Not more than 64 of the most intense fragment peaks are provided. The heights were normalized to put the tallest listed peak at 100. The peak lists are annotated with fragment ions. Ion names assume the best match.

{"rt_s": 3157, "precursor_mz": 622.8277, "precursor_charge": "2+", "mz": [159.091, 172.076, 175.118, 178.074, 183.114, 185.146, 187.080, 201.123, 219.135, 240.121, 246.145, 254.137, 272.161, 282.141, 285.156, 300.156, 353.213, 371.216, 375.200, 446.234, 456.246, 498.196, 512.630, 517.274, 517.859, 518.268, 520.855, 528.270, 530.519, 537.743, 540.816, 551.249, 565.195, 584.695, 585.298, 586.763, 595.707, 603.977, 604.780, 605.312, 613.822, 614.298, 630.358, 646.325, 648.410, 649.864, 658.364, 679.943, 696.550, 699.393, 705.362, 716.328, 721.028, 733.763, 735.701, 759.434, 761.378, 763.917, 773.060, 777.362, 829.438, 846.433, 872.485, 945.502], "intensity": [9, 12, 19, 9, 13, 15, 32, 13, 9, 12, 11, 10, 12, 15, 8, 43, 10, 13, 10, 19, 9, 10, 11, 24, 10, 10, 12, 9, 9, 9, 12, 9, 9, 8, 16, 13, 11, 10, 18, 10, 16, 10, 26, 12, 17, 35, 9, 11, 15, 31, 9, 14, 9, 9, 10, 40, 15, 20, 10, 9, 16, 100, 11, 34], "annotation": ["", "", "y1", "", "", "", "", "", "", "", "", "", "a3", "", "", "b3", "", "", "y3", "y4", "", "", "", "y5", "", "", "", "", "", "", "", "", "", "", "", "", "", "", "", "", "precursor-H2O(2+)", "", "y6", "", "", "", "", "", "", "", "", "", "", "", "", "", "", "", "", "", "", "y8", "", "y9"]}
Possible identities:
1. EGLVSELAAEAR, probability 99%
Mods: none
Molecular formula: C52H89N15O20
Protein: Tetratricopeptide repeat-containing protein (TGME49_262700, S8F4Q0)
Protein positions: 812-823
Precursor neutral mass: 1243.641 Da

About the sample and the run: Taxonomy: Toxoplasma gondii ME49. Conditions of this sample: extract: streptavidin enrichment of biotinylated proteins, in-gel tryptic digest. Proteins were subjected to digestion with trypsin.